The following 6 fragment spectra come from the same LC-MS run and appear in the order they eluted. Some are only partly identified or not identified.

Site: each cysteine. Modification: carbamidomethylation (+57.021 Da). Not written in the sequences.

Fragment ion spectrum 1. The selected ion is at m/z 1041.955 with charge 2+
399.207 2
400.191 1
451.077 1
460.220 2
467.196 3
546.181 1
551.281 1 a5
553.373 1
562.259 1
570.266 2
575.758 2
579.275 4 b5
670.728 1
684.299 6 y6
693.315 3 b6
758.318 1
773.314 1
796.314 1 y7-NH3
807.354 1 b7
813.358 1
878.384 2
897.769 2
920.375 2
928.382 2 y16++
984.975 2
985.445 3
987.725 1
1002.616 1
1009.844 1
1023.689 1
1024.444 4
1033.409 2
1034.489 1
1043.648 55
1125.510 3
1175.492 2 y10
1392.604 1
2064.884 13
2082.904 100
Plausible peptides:
#1 LNTSYNNTNTFQ[Deamidated]DYGSSR	55%
#2 LNTSYNNTN[Deamidated]TFQDYGSSR	25%
Protein match: Iron complex outermembrane recepter protein (SAMN05444388_11291, A0A1M5TY00); Protein positions: 285-302

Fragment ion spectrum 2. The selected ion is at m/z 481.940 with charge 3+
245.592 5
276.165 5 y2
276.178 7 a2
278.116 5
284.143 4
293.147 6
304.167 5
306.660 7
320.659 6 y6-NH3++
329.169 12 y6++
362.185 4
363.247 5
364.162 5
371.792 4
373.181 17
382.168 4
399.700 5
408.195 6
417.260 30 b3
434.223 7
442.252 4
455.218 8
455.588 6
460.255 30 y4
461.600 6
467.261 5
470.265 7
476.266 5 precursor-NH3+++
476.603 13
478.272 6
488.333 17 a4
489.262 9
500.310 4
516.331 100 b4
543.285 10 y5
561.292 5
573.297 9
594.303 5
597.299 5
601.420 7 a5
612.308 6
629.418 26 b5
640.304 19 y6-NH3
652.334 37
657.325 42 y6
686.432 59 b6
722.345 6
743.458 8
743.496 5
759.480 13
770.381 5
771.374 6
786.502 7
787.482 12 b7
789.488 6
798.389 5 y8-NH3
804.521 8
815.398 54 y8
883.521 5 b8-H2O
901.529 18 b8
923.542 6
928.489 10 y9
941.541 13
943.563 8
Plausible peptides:
#1 RFLVIGTNT[Dehydrated]PSTR	85%

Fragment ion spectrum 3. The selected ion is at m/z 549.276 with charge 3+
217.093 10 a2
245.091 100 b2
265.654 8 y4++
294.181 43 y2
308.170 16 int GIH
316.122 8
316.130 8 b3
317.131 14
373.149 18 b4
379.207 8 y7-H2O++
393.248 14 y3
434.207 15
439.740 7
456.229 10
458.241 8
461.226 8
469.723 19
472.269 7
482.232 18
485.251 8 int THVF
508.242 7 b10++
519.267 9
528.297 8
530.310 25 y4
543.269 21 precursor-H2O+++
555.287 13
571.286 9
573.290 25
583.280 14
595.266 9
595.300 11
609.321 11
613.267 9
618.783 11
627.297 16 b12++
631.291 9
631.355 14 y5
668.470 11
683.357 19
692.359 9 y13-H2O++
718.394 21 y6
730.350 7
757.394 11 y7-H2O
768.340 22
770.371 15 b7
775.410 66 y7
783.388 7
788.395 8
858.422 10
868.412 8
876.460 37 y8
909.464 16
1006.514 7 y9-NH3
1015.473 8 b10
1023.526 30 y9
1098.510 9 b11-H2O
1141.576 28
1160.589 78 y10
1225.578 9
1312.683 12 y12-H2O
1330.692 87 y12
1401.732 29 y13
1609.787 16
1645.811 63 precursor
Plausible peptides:
#1 D[Dehydrated]FAGIHFTGSTHVFK	85%
Protein match: L-glutamate gamma-semialdehyde dehydrogenase (SAMN05444388_101152, A0A1M5FX64); Protein positions: 257-271

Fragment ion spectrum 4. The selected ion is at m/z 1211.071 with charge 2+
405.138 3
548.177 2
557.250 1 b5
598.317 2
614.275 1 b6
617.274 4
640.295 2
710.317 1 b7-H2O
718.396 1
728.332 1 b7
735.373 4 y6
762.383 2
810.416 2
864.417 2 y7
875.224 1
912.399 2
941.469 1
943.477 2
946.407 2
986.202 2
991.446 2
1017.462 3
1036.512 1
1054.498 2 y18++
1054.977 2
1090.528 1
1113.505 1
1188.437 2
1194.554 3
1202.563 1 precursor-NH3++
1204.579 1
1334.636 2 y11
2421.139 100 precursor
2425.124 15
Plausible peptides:
#1 VVDQN[Deamidated]GNVLM[Oxidation]EQNVEANDIFR	80%
#2 VVDQ[Deamidated]NGNVLM[Oxidation]EQNVEANDIFR	10%
Protein match: Isocitrate dehydrogenase [NADP] (SAMN05444388_10679, A0A1M5PWD0); Protein positions: 436-456

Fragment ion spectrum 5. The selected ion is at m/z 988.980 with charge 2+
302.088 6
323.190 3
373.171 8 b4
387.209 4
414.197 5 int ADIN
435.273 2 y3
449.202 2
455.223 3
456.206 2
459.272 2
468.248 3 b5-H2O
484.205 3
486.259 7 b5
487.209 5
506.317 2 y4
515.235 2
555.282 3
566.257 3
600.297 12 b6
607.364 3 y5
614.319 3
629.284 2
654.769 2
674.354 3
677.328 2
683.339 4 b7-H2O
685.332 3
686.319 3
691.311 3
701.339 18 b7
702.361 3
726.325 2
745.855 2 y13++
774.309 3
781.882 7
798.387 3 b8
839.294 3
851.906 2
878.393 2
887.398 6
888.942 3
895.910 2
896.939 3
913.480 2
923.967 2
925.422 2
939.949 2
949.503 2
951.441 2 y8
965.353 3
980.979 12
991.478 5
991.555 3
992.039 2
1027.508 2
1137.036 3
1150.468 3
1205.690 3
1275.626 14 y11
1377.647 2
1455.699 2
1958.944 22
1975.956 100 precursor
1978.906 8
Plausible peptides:
#1 VSADINTPLNDDNTALFR with an M+1 precursor	65%
#2 VSADINTPLN[Deamidated]DDNTALFR	20%
Protein match: Iron complex outermembrane recepter protein (SAMN05444388_11291, A0A1M5TY00); Protein positions: 267-284

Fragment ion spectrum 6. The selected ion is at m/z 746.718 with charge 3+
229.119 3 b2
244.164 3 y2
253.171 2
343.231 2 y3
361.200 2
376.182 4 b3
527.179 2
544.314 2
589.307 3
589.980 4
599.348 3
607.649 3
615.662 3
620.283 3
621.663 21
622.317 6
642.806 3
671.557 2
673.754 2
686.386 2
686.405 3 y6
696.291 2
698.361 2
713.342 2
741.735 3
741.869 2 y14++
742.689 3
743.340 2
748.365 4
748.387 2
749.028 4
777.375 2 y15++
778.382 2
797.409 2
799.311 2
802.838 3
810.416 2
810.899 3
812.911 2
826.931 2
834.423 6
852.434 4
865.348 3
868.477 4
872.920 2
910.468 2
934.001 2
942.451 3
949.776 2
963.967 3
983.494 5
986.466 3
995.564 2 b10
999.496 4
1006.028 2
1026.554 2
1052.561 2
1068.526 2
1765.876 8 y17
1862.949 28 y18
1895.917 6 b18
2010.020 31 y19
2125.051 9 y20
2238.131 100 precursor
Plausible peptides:
#1 LDFPVLAAPAVTFGDITEVPK plus a calcium ion in place of two protons (+37.947 Da), site not determined	90%
Protein match: RagB/SusD domain protein (Fjoh_0404, A5FMX2); Protein positions: 431-451

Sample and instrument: Derived from Flavobacterium johnsoniae. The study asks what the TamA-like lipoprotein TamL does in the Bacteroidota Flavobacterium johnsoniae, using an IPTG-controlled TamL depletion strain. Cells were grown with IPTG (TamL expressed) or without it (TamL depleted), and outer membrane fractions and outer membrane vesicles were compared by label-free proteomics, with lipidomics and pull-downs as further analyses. The proteins had been digested by trypsin. The instrument was timsTOF Pro.